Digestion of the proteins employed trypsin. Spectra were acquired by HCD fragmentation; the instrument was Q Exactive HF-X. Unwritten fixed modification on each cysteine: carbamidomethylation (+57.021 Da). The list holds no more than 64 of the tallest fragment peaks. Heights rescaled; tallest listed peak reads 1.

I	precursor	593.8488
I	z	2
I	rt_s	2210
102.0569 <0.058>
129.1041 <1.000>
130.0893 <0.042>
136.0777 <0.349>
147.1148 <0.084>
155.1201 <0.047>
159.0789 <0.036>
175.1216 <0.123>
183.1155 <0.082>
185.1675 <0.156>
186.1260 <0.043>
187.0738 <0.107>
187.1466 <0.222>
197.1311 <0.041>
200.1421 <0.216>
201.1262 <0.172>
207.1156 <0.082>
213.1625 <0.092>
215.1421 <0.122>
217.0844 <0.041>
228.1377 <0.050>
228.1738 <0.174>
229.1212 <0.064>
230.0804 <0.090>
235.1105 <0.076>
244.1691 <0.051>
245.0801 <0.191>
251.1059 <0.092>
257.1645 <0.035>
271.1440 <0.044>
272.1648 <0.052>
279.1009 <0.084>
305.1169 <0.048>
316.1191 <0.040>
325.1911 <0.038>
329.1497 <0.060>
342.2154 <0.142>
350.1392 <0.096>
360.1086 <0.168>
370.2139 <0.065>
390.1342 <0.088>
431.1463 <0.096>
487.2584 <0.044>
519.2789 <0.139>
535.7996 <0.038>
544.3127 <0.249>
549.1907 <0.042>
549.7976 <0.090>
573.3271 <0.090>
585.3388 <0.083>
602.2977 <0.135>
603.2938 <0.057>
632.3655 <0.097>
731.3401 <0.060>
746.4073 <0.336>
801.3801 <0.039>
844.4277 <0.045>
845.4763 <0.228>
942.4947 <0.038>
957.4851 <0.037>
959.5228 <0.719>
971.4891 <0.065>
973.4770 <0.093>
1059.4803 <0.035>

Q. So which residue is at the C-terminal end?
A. That is arginine (R).

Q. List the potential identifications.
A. VKNVNIMNVR, secure

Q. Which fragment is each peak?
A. y1 at 175.1216; b2 at 228.1738; y2-17 at 257.1645; b3-17 at 325.1911; b3 at 342.2154; y4 at 519.2789; y9-17^2+ at 535.7996; y9^2+ at 544.3127; parent-17^2+ at 585.3388; y5 at 632.3655; y6 at 746.4073; y7 at 845.4763; y8-17 at 942.4947; y8 at 959.5228
Probable second peptide in the scan: IVEIEPSENR [z=2] - b2 at 213.1625; y5 at 602.2977; y6 at 731.3401; y7 at 844.4277; y8 at 973.4770